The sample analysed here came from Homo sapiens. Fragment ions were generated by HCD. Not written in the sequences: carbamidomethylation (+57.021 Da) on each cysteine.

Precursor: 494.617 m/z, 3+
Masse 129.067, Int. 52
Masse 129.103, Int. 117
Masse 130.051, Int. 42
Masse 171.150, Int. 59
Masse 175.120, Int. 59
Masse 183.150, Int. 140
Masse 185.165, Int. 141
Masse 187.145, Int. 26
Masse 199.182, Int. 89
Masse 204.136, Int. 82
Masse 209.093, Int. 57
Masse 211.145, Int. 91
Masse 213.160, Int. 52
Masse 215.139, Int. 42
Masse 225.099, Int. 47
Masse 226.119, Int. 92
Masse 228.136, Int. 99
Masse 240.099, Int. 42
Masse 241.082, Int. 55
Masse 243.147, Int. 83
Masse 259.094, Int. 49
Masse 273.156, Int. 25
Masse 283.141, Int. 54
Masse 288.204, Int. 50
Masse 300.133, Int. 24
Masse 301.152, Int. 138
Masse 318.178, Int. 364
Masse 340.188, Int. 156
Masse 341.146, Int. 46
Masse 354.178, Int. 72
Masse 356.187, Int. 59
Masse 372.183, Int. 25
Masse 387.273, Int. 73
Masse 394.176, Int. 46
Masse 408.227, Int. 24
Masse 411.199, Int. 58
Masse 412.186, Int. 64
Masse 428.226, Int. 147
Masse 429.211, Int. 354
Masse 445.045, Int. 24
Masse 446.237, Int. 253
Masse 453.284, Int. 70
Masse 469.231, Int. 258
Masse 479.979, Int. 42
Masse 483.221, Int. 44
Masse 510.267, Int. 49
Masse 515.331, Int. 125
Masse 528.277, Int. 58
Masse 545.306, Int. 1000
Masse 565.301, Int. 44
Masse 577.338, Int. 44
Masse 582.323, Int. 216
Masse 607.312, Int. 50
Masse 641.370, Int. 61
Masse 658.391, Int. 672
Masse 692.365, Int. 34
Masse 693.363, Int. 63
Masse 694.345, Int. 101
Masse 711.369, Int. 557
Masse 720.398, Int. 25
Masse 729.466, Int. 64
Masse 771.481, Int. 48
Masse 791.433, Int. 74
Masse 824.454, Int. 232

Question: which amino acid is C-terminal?
Lysine, K.

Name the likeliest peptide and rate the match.
NKPIEEIIVQNGK
Chance of being right: 99%
Other candidates: none

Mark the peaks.
y2+ at 204.136; y3+ at 318.178; y4+ at 446.237; y5+ at 545.306; y5++ at 273.156; y6+ at 658.391; y7+ at 771.481; b2+ at 243.147; b4+ at 453.284; b5+ at 582.323; b6+ at 711.369; b6++ at 356.187; b7+ at 824.454; y1-H2O+ at 129.103; y3-NH3+ at 301.152; y4-H2O+ at 428.226; y4-NH3+ at 429.211; y5-NH3+ at 528.277; y6-NH3+ at 641.370; b2-NH3+ at 226.119; b5-NH3+ at 565.301; b6-H2O+ at 693.363; b6-NH3+ at 694.345; int. PI-CO at 183.150; int. IV-CO at 185.165; int. PI at 211.145; int. IV at 213.160; int. VQ at 228.136; int. EE-H2O at 241.082; int. EE at 259.094; int. QNG at 300.133; int. PIE at 340.188; int. PIEE at 469.231